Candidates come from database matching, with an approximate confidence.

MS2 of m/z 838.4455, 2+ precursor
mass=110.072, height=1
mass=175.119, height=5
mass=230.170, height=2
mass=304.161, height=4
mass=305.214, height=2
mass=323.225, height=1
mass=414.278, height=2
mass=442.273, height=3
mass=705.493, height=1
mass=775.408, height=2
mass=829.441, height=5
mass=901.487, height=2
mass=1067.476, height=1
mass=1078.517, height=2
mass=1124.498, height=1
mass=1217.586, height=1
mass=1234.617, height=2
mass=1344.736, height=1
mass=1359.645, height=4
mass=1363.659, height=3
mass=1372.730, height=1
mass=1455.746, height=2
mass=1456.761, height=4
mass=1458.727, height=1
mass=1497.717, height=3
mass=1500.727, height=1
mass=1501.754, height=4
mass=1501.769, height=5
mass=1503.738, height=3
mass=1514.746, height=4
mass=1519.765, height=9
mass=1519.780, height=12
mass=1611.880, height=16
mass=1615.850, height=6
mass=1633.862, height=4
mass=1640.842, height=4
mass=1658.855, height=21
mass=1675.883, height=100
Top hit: [+304.2071]-HGFEAAGLREER 0.90
Chemical formula: C66[13C]7H115N21[15N]2O22
Intensity explained: 55%
Bond coverage: 4 of 11
From protein: Myosin-10-like isoform X1 (LOC103062396, A0A9F5IRA6)
Species: Python bivittatus
Residues the ladder does not order: G2-E4, A5-E10
Peak assignments: immonium H (110.072), y1 (175.119), y2 (304.161), whole tag (305.214), a1 (414.278), b1 (442.273), b4 (775.408), parent-H2O²⁺ (829.441), y8 (901.487), y11-NH3 (1217.586), y11 (1234.617), a10 (1344.736), b10 (1372.730), b11 (1501.769), parent (1675.883)

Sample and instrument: The sample derives from Python bivittatus. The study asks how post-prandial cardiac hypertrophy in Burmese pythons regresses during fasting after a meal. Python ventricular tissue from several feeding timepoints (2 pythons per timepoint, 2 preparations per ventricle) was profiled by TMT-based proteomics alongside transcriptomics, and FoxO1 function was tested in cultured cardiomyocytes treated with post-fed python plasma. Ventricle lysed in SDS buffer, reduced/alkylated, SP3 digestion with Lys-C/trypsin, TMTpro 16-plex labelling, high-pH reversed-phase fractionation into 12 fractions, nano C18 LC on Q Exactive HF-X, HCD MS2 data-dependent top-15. The sample: material: heart ventricle tissue; mixed: pooled feeding timepoints (TMT multiplex). The proteins had been digested by trypsin. The experiment used Q Exactive HF-X as its mass spectrometer. These are deconvoluted peaks, so an ion of higher charge, the precursor included, can appear at its 1+ m/z.